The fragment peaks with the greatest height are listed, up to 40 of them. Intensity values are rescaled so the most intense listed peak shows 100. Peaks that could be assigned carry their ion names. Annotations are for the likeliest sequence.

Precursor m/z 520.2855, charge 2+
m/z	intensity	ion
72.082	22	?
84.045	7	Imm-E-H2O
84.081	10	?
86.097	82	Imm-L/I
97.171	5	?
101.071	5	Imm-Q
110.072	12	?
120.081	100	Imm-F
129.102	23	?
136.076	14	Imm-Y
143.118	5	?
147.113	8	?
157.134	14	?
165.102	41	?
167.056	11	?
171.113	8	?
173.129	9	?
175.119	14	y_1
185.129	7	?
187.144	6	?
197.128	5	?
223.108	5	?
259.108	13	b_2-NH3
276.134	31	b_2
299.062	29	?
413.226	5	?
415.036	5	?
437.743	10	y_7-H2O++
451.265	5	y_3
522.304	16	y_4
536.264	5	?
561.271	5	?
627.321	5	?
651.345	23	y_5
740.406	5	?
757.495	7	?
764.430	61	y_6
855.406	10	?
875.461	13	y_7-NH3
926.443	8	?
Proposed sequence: FQLEAYLR
Confidence: 90%
Calculated monoisotopic mass: 1038.5498 Da
Intensity explained: 59%
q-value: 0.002
Protein: Golgi-specific brefeldin A-resistance guanine nucleotide exchange factor 1 (garz, A1Z8W8)

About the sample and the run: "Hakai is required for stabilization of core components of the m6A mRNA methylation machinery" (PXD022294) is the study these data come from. The origin of the sample is Drosophila melanogaster. Sample details: strain: S2R+; material: cells; genotype: control knockdown (lacZ dsRNA). Enzyme used for proteolysis: trypsin. Acquisition details: instrument Q Exactive Plus, fragmentation HCD.